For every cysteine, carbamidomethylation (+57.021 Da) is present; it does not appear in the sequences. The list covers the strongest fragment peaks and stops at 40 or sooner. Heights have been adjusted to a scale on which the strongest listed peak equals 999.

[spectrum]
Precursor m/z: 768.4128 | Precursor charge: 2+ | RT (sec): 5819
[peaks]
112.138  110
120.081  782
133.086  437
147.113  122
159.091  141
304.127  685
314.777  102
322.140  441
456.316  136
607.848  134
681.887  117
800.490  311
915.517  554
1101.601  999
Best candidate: SSFLWDSTRPVLK (99%)
Mods: none; Formula: C71H110N18O20; Theoretical neutral mass: 1534.8144 Da; Error: -2.2 ppm; Share of listed intensity explained: 85%; Bonds covered: 6 of 12; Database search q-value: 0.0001; Protein match: Pherophorin-C3 protein (CHLRE_06g278162v5, Q3HTK4); Species: Chlamydomonas reinhardtii; Stretches of unproven order: S1-F3, S7-R9, P10-L12
Identified fragments: 1101.601 y9 | 120.081 imm F | 304.127 b3-H2O | 915.517 y8 | 322.140 b3 | 800.490 y7 | 159.091 imm W | 456.316 y4 | 607.848 y10^2 | 147.113 y1

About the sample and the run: Origin (species): Chlamydomonas reinhardtii. Conditions of this sample: material: soluble secretome of mating gametes; extract: SDS-PAGE gel slice, tryptic digest. For digestion, trypsin was used. The instrument in this experiment was Orbitrap Fusion.